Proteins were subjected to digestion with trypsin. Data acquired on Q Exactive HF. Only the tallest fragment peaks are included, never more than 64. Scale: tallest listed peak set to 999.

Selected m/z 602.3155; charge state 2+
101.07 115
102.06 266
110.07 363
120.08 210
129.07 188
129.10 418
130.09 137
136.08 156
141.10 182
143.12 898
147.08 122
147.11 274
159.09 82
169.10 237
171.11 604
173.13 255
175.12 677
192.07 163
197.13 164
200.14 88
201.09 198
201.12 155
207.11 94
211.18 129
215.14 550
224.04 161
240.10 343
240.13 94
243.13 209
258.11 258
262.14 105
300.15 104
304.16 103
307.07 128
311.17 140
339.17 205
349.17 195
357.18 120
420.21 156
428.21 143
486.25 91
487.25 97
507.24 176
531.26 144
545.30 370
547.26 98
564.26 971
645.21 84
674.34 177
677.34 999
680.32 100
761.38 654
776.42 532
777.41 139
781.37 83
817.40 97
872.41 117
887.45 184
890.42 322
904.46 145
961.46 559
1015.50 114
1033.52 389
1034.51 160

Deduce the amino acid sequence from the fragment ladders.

For precursor m/z 602.3155 and charge 2+: neutral mass 1202.616 Da.

The y ladder begins at 19.018 (water plus a proton) and is read from the C-terminus:
y1 147.11: +128.09 = K
y2 262.14: +115.03 = D
y3 349.17: +87.03 = S
y4 420.21: +71.04 = A
y5 507.24: +87.03 = S
y6 564.26: +57.02 = G
y7 677.34: +113.08 = L/I
y8 776.42: +99.08 = V
y10 1033.52: +257.10 = a mass that would fit A + W, or E + Q
Between the last y ion and the whole peptide (MH+): 170.10 = a mass that would fit A + V, or G + L/I

b series, N-terminal end first, starting from the mass of a proton (1.007):
b2 171.11: +170.10 = a mass that would fit A + V, or G + L/I
b3 300.15: +129.04 = E
b4 428.21: +128.06 = Q

Together the steps give (170.10 Da)EQVLGSASDK, with each open stretch written as its mass. Any L could be I.

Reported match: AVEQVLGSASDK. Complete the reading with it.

- AV: calculated 170.106, observed 170.10
Whole peptide: calculated 1202.614 Da, measured 1202.616.

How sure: 99%
Ion assignments: Imm-Q at 101.07 | Imm-E at 102.06 | y1-H2O at 129.10 | y1-NH3 at 130.09 | a2 at 143.12 | y1 at 147.11 | b2 at 171.11 | y2 at 262.14 | b3 at 300.15 | internal VEQ-H2O at 339.17 | y3 at 349.17 | internal VEQ at 357.18 | y4 at 420.21 | b4 at 428.21 | y5 at 507.24 | y6 at 564.26 | y7 at 677.34 | y8 at 776.42 | y9-NH3 at 887.45 | y10-H2O at 1015.50 | y10 at 1033.52
Looks chimeric with: ELAESEGALER (2+), giving y1 at 175.12 | b2 at 243.13 | y2 at 304.16 | y5 at 545.30 | y6 at 674.34 | y7 at 761.38 | y8 at 890.42 | y9 at 961.46